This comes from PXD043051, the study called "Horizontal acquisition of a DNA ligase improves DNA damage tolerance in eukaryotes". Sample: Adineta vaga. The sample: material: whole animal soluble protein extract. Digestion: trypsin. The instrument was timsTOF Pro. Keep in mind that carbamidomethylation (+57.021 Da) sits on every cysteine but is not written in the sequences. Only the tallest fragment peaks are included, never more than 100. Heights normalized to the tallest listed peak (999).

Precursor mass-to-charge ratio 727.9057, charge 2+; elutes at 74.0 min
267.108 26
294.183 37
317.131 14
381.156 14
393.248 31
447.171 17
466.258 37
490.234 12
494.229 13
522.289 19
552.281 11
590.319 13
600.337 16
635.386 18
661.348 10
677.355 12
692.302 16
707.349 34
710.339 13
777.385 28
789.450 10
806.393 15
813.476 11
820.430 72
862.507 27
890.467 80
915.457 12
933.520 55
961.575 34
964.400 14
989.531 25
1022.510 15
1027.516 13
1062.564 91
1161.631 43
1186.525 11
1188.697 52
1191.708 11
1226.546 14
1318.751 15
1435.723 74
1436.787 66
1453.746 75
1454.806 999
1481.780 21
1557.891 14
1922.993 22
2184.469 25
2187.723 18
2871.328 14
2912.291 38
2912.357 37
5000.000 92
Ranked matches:
* HENLVNLIEVFK (almost certain)
PTMs: none | Monoisotopic mass: 1453.7929 Da | Precursor error: +2.7 ppm | Explained intensity: 62% | Cleavages seen: 9 of 11 | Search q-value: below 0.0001 | Precursor neutral mass: 1453.797 Da | Stretches of unproven order: H1-E2, F11-K12
Assignments:
* 1454.806 = precursor
* 1062.564 = b9
* 820.430 = b7
* 933.520 = b8
* 1188.697 = y10
* 1161.631 = b10
* 294.183 = y2
* 961.575 = y8
* 707.349 = b6
* 393.248 = y3
* 862.507 = y7
* 267.108 = b2
* 522.289 = y4
* 635.386 = y5
* 381.156 = b3
* 494.229 = b4